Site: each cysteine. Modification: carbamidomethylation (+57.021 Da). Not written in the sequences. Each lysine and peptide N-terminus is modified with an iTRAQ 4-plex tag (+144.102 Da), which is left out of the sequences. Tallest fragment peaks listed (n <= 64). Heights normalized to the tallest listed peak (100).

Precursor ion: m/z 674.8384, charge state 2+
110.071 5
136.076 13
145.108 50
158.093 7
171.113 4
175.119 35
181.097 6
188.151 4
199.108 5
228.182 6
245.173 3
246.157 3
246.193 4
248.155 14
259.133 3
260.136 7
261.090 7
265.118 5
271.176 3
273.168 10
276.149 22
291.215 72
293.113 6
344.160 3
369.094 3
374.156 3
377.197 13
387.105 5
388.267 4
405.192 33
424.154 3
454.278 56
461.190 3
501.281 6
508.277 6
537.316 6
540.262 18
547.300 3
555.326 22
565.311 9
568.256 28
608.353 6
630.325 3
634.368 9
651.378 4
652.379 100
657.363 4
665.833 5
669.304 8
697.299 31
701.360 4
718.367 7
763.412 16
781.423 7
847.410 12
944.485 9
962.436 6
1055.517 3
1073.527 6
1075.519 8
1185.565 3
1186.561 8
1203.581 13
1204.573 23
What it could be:
#1 MEYEPTYK (prob. 99%)
Mods: only the fixed ones | Molecular formula: C56[13C]6H93N11[15N]2O18S | Calculated mass: 1347.6624 Da | Bonds covered: 7 of 7 | Protein: Predicted gene 15229 (Gm15229, A0ABJ3HNY8) | Location: 136-143 | Stretches of unproven order: none
Interpreted peaks: y(1) = 291.215, y(2) = 454.278, y(3) = 555.326, y(4) = 652.379, y(5) = 781.423, y(6) = 944.485, y(7) = 1073.527, b(1) = 276.149, b(2) = 405.192, b(3) = 568.256, b(4) = 697.299, y(3)-H2O = 537.316, y(4)-H2O = 634.368, y(5)-H2O = 763.412, y(7)-H2O = 1055.517, a(1) = 248.155, a(2) = 377.197, a(3) = 540.262, a(4) = 669.304, precursor-H2O^2 = 665.833, int. PT-CO = 171.113, int. PT-H2O = 181.097, int. PT = 199.108, int. TY = 265.118, int. EY = 293.113, immonium Y = 136.076, intact tag = 145.108

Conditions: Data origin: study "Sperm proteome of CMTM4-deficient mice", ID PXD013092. The sample analysed here came from Mus musculus. Enzyme used for proteolysis: trypsin. Analysis was carried out on Q Exactive.